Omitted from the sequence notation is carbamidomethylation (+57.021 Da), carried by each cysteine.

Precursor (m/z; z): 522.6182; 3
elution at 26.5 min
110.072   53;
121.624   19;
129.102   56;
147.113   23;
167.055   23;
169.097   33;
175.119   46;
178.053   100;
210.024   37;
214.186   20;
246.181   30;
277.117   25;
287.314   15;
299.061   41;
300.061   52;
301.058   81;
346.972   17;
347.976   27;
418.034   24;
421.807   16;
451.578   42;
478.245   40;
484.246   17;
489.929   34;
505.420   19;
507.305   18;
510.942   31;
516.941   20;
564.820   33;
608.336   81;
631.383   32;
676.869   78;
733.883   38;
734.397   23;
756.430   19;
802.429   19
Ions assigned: 175.119 (y1+ +R) | 507.305 (y8++) | 564.820 (y9++ +D) | 608.336 (y10++ +S) | 676.869 (y11++ +H) | 451.578 (y11+++) | 733.883 (y12++ +N) | 277.117 (b5++) | 516.941 (precursor-NH3+++) | 110.072 (H immonium)
Assignment: VNHSDREVELVLR
Match confidence: secure, 99%
Formula: C66H112N22O22; Monoisotopic mass: 1564.8322 Da; Mass error: +0.4 ppm; Cleavages seen: 6 of 12; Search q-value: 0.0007; Protein: CS domain-containing protein (ASPBRDRAFT_231888, A0A1L9V0C6); Protein positions: 79-91; Species: Aspergillus brasiliensis; Measured neutral mass: 1564.833 Da; Residues whose order the peaks leave open: R6-L12

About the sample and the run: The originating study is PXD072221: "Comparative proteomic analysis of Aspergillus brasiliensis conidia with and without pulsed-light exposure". Biological source: Aspergillus brasiliensis CBS 101740. The sample: strain: CBS 101740; material: conidia; treatment: pulsed light; dose: 1.24 J/cm2. Proteins were proteolysed with trypsin. Acquisition was done on Q Exactive HF.